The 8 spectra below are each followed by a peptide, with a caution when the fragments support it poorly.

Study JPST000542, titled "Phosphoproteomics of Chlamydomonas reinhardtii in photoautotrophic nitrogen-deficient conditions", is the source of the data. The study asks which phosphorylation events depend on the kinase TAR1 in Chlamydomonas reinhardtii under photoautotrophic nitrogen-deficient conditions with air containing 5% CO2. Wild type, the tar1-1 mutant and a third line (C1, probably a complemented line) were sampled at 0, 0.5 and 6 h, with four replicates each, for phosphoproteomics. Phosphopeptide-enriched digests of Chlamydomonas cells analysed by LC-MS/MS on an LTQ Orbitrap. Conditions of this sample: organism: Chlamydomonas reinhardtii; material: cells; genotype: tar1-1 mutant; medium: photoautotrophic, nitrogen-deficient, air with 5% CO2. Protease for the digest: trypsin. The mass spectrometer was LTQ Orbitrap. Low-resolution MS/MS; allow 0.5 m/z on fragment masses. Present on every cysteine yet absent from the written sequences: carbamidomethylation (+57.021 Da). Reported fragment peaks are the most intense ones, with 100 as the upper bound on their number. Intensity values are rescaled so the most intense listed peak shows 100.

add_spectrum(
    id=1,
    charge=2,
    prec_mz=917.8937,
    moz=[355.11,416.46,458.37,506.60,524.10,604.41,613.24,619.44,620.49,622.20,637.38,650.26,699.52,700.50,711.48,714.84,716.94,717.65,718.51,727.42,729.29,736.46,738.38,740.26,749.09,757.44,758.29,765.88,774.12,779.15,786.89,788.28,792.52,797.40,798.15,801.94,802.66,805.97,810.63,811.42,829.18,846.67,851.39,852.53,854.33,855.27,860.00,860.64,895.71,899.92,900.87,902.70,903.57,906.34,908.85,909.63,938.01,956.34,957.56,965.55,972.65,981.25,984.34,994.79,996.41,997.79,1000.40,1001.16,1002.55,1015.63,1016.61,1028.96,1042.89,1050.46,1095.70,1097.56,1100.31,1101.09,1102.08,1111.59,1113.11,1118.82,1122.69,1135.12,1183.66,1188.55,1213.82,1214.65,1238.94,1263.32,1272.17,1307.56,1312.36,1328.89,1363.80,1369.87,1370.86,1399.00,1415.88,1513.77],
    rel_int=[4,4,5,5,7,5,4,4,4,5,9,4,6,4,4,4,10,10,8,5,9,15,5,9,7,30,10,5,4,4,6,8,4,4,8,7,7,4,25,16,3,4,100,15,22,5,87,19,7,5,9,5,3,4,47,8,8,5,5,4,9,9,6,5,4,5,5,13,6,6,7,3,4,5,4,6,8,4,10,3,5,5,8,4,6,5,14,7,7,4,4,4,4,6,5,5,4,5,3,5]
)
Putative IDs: {"GPS(ph)GSGVLVM(ox)GGPSS(ph)LTR": 0.45, "GPS(ph)GSGVLVM(ox)GGPS(ph)SLTR": 0.25, "GPS(ph)GSGVLVM(ox)GGPSSLT(ph)R": 0.20}
Too few site-determining ions to place the modification firmly.
Peak labels (first sequence): y4-H3PO4 = 458.37; b7-H3PO4 = 524.10; b7 = 622.20; b8-H3PO4 = 637.38; y14++ = 729.29; b9-H3PO4 = 736.46; y6 = 740.26; y15++ = 757.44; y7 = 797.40; y8 = 854.33; y8 isotope = 855.27; prec-H2O++ = 908.85; b10 = 981.25; y9-NH3 = 984.34; y9 = 1001.16; y10-H3PO4 = 1002.55; y15 = 1513.77

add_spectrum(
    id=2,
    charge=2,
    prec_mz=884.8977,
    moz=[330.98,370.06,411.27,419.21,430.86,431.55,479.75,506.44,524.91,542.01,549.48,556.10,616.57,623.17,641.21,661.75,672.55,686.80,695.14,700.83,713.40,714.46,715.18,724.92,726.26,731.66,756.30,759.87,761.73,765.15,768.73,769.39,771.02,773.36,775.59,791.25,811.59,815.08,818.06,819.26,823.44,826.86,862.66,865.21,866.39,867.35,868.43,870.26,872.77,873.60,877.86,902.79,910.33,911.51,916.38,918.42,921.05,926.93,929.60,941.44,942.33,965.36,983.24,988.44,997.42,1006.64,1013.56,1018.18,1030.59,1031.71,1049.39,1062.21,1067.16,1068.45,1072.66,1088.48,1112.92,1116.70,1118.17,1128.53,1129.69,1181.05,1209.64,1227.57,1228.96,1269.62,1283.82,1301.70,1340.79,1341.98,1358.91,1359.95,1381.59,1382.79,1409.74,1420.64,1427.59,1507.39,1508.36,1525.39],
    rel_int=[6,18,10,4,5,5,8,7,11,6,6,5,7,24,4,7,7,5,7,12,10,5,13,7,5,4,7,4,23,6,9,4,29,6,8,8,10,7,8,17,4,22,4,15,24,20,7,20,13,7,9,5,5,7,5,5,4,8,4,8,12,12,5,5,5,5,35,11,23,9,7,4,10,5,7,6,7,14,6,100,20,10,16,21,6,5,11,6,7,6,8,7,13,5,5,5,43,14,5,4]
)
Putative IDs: {"EVLSLVDSDDDLGS(ph)PK": 0.60, "EVLSLVDS(ph)DDDLGSPK": 0.40}
Too few site-determining ions to place the modification firmly.
Peak labels (first sequence): y3 or b4-H2O = 411.27; y7-H3PO4 = 713.40; y14++ = 771.02; y7 or y15-H2O++ = 811.59; y9 = 1013.56; y10-H3PO4 = 1030.59; y10-H3PO4 isotope = 1031.71; y10 = 1128.53; y11-H2O = 1209.64; y11 = 1227.57; b12-H2O = 1283.82; b12 = 1301.70; b13 = 1358.91; b13 isotope = 1359.95; y13-H2O = 1409.74; y13 = 1427.59

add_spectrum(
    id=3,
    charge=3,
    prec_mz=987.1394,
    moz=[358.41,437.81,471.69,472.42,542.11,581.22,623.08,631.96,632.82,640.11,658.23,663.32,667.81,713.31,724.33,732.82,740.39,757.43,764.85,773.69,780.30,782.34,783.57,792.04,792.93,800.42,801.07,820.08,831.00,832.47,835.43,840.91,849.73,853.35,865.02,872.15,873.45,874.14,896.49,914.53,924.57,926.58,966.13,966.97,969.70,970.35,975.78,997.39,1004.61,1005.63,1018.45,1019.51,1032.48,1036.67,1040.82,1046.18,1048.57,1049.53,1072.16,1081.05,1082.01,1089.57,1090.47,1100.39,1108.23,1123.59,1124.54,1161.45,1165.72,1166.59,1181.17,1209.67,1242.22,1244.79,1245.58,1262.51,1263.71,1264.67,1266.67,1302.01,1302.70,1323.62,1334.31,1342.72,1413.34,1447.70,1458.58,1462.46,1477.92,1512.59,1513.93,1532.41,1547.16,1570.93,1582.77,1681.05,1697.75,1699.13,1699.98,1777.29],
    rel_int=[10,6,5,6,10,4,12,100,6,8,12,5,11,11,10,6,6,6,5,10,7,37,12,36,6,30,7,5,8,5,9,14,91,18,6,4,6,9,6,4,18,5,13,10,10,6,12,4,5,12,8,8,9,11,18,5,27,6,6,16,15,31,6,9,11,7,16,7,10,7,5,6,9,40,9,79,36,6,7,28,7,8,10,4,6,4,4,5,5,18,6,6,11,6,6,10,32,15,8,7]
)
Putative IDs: {"RLS(ph)YISNDANGAAVNAPPGSAAPAAANPGGK": 0.85, "RLSYIS(ph)NDANGAAVNAPPGSAAPAAANPGGK": 0.10}
Too few site-determining ions to place the modification firmly.
Peak labels (first sequence): b12-H3PO4++ or y15-H2O++ = 623.08; y15++ = 631.96; b13-H3PO4++ or y16-H2O++ = 658.23; y16++ = 667.81; b5 = 713.31; y17++ = 724.33; y18++ = 773.69; y9 = 782.34; y10-H2O = 835.43; b16++ = 849.73; y10 = 853.35; y21++ = 873.45; b7 = 914.53; y11 = 924.57; y23++ or b19-H2O++ = 966.13; b20-H3PO4++ = 969.70; b20++ = 1018.45; b22-H3PO4++ = 1040.82; b22++ = 1089.57; b9 = 1100.39; b24-H3PO4++ or y26++ = 1124.54; y14 = 1165.72; y14 isotope = 1166.59; b26++ = 1244.79; y15 or y28++ = 1262.51; b27++ = 1302.01; y17 = 1447.70; b14 = 1512.59; b16 = 1697.75

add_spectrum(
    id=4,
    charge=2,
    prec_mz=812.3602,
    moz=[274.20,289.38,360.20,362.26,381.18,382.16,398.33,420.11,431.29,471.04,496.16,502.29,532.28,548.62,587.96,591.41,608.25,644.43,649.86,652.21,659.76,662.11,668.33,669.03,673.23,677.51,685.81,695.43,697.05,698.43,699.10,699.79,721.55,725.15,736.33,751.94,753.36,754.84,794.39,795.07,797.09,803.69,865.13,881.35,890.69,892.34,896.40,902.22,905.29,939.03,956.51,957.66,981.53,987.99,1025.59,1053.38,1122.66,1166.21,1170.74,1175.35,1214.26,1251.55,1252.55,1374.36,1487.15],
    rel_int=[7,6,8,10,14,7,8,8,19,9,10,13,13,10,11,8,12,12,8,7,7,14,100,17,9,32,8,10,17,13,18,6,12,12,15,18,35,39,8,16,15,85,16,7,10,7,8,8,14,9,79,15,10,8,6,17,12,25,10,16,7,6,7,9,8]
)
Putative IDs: {"TAPSGSS(ph)PSGAAAAAAGGR": 0.35, "TAPS(ph)GSSPSGAAAAAAGGR": 0.25, "T(ph)APSGSSPSGAAAAAAGGR": 0.15, "TAPSGS(ph)SPSGAAAAAAGGR": 0.10}
Too few site-determining ions to place the modification firmly.
Peak labels (first sequence): y3 = 289.38; y4 = 360.20; y5 = 431.29; y6 = 502.29; y8 = 644.43; b7 = 668.33; y17-H3PO4++ = 677.51; y9-NH3 = 698.43; prec-H2O++ = 803.69; a10 = 881.35; b10-NH3 = 892.34; y12 = 956.51; y12 isotope = 957.66; y13-H3PO4 = 1025.59; b13 = 1122.66; b14-H2O = 1175.35

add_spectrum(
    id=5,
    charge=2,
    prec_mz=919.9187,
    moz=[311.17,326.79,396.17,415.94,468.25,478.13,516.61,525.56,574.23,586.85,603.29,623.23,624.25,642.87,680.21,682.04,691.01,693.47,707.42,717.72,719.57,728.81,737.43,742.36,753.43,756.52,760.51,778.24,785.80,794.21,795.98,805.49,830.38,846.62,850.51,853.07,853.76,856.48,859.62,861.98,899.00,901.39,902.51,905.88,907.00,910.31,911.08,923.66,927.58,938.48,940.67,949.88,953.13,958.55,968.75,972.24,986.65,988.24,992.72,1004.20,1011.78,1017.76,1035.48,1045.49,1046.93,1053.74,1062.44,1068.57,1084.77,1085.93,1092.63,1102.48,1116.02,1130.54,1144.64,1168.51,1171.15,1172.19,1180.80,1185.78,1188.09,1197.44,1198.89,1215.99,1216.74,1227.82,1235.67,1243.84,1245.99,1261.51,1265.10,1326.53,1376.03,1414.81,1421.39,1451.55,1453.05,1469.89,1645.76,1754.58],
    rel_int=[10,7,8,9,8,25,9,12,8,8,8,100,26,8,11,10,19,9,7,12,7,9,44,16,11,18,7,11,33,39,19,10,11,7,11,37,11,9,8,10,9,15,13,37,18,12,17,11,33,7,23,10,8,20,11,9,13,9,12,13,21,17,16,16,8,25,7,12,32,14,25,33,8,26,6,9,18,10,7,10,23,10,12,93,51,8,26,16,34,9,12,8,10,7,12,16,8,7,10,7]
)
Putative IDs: {"(pyro)-QLGTLQLGSGDYPSS(ph)PR": 0.70, "(pyro)-QLGTLQLGSGDYPS(ph)SPR": 0.30}
Too few site-determining ions to place the modification firmly.
Peak labels (first sequence): a5 = 468.25; y5 = 623.23; b7-H2O = 719.57; y13++ = 728.81; b7 = 737.43; b8 = 794.21; y7 = 901.39; prec-H2O++ = 911.08; b10 = 938.48; y8 = 958.55; b11-H2O = 1035.48; y9 = 1045.49; b11 = 1053.74; y10 = 1102.48; b12 = 1216.74; y12-NH3 = 1326.53; b15-H3PO4 = 1469.89

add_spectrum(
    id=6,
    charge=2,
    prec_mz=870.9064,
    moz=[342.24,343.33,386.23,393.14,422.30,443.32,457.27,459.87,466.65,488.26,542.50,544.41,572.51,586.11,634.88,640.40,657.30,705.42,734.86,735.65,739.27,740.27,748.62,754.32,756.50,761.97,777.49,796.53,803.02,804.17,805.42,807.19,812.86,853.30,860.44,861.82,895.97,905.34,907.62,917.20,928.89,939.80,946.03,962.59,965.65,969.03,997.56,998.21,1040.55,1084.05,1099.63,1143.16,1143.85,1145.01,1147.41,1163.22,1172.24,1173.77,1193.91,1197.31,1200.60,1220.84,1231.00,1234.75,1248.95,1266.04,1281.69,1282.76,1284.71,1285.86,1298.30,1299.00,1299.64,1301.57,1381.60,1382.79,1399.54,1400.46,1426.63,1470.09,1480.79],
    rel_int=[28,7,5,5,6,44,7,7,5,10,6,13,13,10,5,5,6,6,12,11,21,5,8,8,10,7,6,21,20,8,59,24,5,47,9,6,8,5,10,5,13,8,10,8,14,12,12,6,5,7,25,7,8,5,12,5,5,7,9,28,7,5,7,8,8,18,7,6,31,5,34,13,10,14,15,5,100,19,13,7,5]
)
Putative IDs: {"NVTAAS(ph)GSNSDLTTPLL": 0.85, "NVTAASGS(ph)NSDLTTPLL": 0.05}
Too few site-determining ions to place the modification firmly.
Peak labels (first sequence): y3 = 342.24; b4 = 386.23; y4 = 443.32; b5 = 457.27; y5 = 544.41; y6 = 657.30; b12-H3PO4 or y11-H2O = 1099.63; b12 = 1197.31; b13-H3PO4 = 1200.60; y12 = 1284.71; y12 isotope = 1285.86; b13 = 1298.30; b14-H3PO4 = 1301.57; b14-H2O = 1381.60; b14-H2O isotope = 1382.79; b14 = 1399.54; b14 isotope = 1400.46; y14 = 1426.63

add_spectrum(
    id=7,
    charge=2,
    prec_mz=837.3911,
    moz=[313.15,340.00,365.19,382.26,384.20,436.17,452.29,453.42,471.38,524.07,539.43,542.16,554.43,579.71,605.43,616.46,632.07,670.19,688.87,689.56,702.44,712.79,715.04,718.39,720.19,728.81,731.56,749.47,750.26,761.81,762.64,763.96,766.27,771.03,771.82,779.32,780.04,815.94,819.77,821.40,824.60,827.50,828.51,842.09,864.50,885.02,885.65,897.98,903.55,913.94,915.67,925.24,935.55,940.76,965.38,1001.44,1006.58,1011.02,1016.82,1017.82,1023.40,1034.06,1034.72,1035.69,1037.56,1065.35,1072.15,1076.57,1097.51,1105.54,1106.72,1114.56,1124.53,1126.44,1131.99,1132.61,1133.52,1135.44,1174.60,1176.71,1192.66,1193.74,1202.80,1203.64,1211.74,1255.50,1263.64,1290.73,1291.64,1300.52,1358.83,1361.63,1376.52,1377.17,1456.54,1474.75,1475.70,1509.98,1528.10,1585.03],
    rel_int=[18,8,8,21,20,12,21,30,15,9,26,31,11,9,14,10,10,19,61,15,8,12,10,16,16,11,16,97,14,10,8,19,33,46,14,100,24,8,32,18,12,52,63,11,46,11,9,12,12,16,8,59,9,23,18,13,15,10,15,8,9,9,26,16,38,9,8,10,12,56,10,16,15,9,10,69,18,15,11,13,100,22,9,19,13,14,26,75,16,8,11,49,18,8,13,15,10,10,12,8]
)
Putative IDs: {"AQLASAS(ph)TDPLSSFAK": 0.98}
Peak labels: b3 = 313.15; y3 = 365.19; b4 = 384.20; y4 = 452.29; b5-H2O = 453.42; b5 = 471.38; y5 = 539.43; b6 = 542.16; y14-H3PO4++ = 688.87; y7-H2O = 731.56; y7 = 749.47; b9-H3PO4 = 827.50; prec-H2O++ = 828.51; y8 = 864.50; b9 = 925.24; y9 = 965.38; b11-H3PO4 = 1037.56; y11-H3PO4 = 1105.54; y11-H3PO4 isotope = 1106.72; y10-H2O = 1114.56; b12-H3PO4 = 1124.53; y10 = 1132.61; y10 isotope = 1133.52; b11 = 1135.44; y12-H3PO4 = 1192.66; y12-H3PO4 isotope = 1193.74; y11 = 1203.64; b13-H3PO4 = 1211.74; y13-H3PO4 = 1263.64; y12 = 1290.73; b14-H3PO4 = 1358.83; y13 = 1361.63; b14 = 1456.54; y14 = 1474.75; y14 isotope = 1475.70

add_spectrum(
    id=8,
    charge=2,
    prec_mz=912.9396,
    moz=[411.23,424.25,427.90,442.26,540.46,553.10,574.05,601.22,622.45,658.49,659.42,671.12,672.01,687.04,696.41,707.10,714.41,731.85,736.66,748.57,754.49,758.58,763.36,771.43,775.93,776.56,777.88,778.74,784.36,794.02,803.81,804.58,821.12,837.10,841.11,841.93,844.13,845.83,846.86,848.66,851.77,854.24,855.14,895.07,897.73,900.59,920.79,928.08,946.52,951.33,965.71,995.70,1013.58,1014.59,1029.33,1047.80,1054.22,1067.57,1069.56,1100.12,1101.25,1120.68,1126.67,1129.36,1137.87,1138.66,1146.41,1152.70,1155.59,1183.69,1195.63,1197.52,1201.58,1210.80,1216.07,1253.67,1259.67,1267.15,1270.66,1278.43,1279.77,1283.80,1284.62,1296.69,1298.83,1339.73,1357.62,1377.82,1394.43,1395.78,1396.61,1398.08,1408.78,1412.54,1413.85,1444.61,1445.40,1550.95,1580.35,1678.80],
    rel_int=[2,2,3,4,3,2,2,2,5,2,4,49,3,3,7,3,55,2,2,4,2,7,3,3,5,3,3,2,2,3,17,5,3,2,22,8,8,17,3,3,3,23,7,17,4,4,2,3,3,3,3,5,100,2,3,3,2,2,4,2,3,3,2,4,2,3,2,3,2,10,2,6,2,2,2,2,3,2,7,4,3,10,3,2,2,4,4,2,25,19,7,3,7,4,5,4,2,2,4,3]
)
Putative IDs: {"S(ph)GGVSSSGLPASADALLGAK": 0.80, "SGGVS(ph)SSGLPASADALLGAK": 0.20}
Too few site-determining ions to place the modification firmly.
Peak labels (first sequence): b8-H3PO4 = 601.22; b9-H3PO4 = 714.41; y8 = 758.58; a9 = 784.36; y9 = 845.83; y9 isotope = 846.86; y11 = 1013.58; y11 isotope = 1014.59; b12 = 1067.57; y12 = 1126.67; b14-H3PO4 = 1155.59; y13 = 1183.69; y14 = 1270.66; b19 = 1678.80